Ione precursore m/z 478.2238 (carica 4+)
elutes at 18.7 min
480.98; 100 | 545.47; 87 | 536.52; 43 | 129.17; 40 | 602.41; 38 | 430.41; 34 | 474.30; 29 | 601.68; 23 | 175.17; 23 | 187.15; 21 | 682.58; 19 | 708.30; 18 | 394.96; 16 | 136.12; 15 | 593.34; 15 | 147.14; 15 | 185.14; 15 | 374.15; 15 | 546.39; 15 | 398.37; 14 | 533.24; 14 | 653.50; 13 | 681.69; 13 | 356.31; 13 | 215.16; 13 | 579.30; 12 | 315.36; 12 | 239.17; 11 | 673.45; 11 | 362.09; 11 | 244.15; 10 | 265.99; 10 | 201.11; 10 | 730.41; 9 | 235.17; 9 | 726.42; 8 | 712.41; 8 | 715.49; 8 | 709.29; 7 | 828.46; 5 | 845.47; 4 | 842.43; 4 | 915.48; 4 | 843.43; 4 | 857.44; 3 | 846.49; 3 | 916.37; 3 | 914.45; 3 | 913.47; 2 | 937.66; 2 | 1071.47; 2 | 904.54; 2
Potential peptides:
- M(+15.99)EDGVGCLETAEEAKRR (very high, 99%)
Modified residues: oxidation on M1
Chemical formula: C75H128N24O30S2
Calculated monoisotopic mass: 1908.8670 Da
Precursor mass error: -0.5 ppm
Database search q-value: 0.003
Source protein: Myosin-9 (Myh9, Q8VDD5)
Protein positions: 1373-1389
Protein's organism: Mus musculus
Precursor neutral mass: 1908.866 Da
Stretches of unproven order: M1-G6, E12-A14, K15-R16
Fragment ions: 175.17 is y1+, 394.96 is y6++, 430.41 is y7++, 480.98 is y8++, 545.47 is y9++, 601.68 is y10++, 653.50 is y11++, 708.30 is b7+, 726.42 is b14++, 842.43 is y7-NH3+, 1071.47 is y9-H2O+, 536.52 is y9-H2O++, 374.15 is b3-H2O+, 681.69 is y12++ or b13-H2O++, 709.29 is b7+ 13C

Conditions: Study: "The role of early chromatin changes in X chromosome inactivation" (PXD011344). Origin (species): Mus musculus. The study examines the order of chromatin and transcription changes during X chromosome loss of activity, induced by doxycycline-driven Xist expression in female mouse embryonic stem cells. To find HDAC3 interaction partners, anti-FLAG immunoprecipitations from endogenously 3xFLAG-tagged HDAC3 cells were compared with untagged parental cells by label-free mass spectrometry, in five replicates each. Sample details: strain: TX1072 female embryonic stem cell line or derived clone; material: embryonic stem cell nuclear extract; extract: anti-FLAG immunoprecipitation, on-bead digest. The protein sample was treated with trypsin for digestion. Which instrument and fragmentation? Orbitrap Fusion and HCD. Fragment tolerance: 0.5 m/z.